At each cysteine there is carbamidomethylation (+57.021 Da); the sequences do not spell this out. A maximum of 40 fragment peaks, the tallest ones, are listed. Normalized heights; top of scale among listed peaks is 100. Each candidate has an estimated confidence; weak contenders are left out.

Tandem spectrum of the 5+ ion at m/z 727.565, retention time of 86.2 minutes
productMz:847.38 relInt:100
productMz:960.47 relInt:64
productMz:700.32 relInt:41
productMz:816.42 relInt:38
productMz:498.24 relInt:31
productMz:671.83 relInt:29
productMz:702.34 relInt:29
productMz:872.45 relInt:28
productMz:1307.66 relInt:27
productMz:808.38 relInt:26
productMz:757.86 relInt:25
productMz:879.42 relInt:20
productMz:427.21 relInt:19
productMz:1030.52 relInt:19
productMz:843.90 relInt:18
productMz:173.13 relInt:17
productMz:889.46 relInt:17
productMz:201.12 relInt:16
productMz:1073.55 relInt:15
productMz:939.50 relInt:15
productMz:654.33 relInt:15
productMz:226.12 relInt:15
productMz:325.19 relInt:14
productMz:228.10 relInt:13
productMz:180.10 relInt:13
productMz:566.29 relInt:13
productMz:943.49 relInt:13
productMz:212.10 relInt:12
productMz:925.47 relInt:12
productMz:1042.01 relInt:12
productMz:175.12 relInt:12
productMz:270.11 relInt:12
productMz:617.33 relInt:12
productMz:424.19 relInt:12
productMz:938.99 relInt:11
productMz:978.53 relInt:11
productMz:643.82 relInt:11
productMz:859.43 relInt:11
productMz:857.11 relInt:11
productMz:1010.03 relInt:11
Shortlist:
1) VTVEHPDKLEEKFPQVAATGDGPDIIFW[Oxidation]AHDR (40%)
2) something unlisted (60%)
Ions assigned:
productMz:847.38 relInt:100 assignment:y6
productMz:960.47 relInt:64 assignment:y7
productMz:700.32 relInt:41 assignment:y5
productMz:816.42 relInt:38 assignment:b14-H2O++
productMz:498.24 relInt:31 assignment:y4
productMz:671.83 relInt:29 assignment:y11++
productMz:702.34 relInt:29 assignment:unknown
productMz:872.45 relInt:28 assignment:unknown
productMz:1307.66 relInt:27 assignment:unknown
productMz:808.38 relInt:26 assignment:y14++
productMz:757.86 relInt:25 assignment:y13++
productMz:879.42 relInt:20 assignment:y16++
productMz:427.21 relInt:19 assignment:y3
productMz:1030.52 relInt:19 assignment:unknown
productMz:843.90 relInt:18 assignment:y15++
productMz:173.13 relInt:17 assignment:a2
productMz:889.46 relInt:17 assignment:b15++
productMz:201.12 relInt:16 assignment:b2
productMz:1073.55 relInt:15 assignment:y8
productMz:939.50 relInt:15 assignment:b16++ isotope
productMz:654.33 relInt:15 assignment:unknown
productMz:226.12 relInt:15 assignment:PQ internal
productMz:325.19 relInt:14 assignment:PQV internal
productMz:228.10 relInt:13 assignment:unknown
productMz:180.10 relInt:13 assignment:unknown
productMz:566.29 relInt:13 assignment:b5
productMz:943.49 relInt:13 assignment:unknown
productMz:212.10 relInt:12 assignment:unknown
productMz:925.47 relInt:12 assignment:unknown
productMz:1042.01 relInt:12 assignment:unknown
productMz:175.12 relInt:12 assignment:y1
productMz:270.11 relInt:12 assignment:DGP internal
productMz:617.33 relInt:12 assignment:unknown
productMz:424.19 relInt:12 assignment:y6++
productMz:938.99 relInt:11 assignment:b16++
productMz:978.53 relInt:11 assignment:unknown
productMz:643.82 relInt:11 assignment:unknown
productMz:859.43 relInt:11 assignment:unknown
productMz:857.11 relInt:11 assignment:unknown
productMz:1010.03 relInt:11 assignment:b18++

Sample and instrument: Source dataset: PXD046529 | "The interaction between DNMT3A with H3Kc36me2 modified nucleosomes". organism=Homo sapiens. Sample details: material: recombinant DNMT3A1 (1-427) in complex with H3Kc36me2 nucleosomes; treatment: EDC/sulfo-NHS cross-linking; extract: gel bands above DNMT3A1 1-427, tryptic digest. enzyme=trypsin. MS/MS acquired on Orbitrap Fusion Lumos.